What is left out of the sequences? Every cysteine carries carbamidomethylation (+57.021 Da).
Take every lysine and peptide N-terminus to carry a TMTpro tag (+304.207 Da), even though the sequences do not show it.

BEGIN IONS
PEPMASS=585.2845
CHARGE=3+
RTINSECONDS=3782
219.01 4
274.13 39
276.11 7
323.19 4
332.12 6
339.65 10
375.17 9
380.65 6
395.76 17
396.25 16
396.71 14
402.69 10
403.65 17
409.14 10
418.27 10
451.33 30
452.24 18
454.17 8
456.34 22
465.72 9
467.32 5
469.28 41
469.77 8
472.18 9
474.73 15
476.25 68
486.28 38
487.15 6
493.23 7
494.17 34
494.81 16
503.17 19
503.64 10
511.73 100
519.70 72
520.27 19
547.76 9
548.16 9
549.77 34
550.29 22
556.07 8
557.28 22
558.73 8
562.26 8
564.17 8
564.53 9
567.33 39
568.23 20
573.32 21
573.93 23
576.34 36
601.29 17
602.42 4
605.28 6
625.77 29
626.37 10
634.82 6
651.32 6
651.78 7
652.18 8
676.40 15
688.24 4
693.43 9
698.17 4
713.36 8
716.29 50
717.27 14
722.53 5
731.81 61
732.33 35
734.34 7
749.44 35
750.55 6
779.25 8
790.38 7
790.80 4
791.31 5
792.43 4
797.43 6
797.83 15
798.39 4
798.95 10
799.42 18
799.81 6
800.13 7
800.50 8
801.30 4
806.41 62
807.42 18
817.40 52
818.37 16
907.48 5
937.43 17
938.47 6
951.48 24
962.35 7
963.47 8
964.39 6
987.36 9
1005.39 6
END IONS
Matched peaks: 274.13 = y2, 486.28 = y4, 601.29 = y5, 716.29 = y6, 817.40 = y7, 409.14 = y7++, 474.73 = y8++, 1005.39 = y9, 503.17 = y9++, 651.78 = y12++, 749.44 = b4, 806.41 = b5, 937.43 = b6, 469.28 = b6++, 519.70 = b7++, 634.82 = b9++, 790.38 = b12++, 625.77 = b9-H2O++, 731.81 = b11-H2O++, 487.15 = y4 isotope, 602.42 = y5 isotope, 717.27 = y6 isotope, 750.55 = b4 isotope, 807.42 = b5 isotope, 818.37 = y7 isotope, 938.47 = b6 isotope
ID: FEPAGMTDDPDVR
Conf.: very high, 99%
Alternatives: none found
Modifications: only the fixed ones
Intensity explained: 38%
Backbone bonds with an ion: 9 of 12
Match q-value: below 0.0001
Order not fixed by the main ion series: E2-A4, P10-D11

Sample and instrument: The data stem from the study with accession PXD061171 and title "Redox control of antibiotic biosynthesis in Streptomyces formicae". In terms of species, the sample is from Streptomyces formicae. Proteolytic enzyme: trypsin. Note that the data were acquired on Orbitrap Eclipse with CID fragmentation. The fragment scans are low resolution (about ±0.5 m/z).